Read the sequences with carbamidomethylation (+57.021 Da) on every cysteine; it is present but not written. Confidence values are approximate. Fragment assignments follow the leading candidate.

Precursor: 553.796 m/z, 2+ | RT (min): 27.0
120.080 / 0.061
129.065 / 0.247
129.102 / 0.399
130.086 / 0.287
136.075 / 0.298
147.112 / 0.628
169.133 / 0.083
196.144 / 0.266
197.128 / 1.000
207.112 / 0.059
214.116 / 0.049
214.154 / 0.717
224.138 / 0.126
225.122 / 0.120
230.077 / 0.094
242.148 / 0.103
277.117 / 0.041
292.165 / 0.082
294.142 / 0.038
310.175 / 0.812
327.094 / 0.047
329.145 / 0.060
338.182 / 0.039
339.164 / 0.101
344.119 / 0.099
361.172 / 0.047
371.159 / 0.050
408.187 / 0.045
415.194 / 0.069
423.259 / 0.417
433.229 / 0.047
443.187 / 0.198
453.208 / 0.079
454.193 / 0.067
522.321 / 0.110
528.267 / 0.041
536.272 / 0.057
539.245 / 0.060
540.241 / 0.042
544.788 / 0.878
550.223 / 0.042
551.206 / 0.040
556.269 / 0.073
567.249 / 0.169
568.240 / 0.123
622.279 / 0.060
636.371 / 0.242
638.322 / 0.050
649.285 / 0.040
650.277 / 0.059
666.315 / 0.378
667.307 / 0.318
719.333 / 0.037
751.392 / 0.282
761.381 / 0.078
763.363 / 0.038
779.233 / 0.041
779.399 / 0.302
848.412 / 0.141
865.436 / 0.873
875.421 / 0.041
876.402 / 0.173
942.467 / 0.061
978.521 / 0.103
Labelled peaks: 147.11 (y1), 310.18 (y2), 423.26 (y3), 522.32 (y4), 636.37 (y5), 751.39 (y6), 865.44 (y7), 433.23 (y7²⁺), 978.52 (y8), 242.15 (b2), 129.10 (y1-H2O), 130.09 (y1-NH3), 292.17 (y2-H2O), 848.41 (y7-NH3), 224.14 (b2-H2O), 225.12 (b2-NH3), 338.18 (b3-H2O), 339.16 (b3-NH3), 453.21 (b4-H2O), 454.19 (b4-NH3), 567.25 (b5-H2O), 568.24 (b5-NH3), 666.32 (b6-H2O), 667.31 (b6-NH3), 779.40 (b7-H2O), 942.47 (b8-H2O), 214.15 (a2), 544.79 (parent-H2O²⁺), 214.12 (int NV), 230.08 (int ND), 329.15 (int DNV), 344.12 (int NDN), 443.19 (int NDNV), 136.08 (imm Y)
Call: QINDNVLYK (99%)
Modified residues: none
Chemical formula: C49H79N13O16
Matched intensity: 74%
Cleavages seen: 8 of 8
Organism: Caenorhabditis elegans
Stretches of unproven order: none

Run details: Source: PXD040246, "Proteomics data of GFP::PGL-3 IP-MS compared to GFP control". The biological material was derived from Caenorhabditis elegans. Sample details: material: embryos; treatment: heat stress (26 °C); extract: GFP-Trap immunoprecipitation. For digestion, trypsin was used. Fragmentation by HCD; spectra measured on Orbitrap Exploris 480.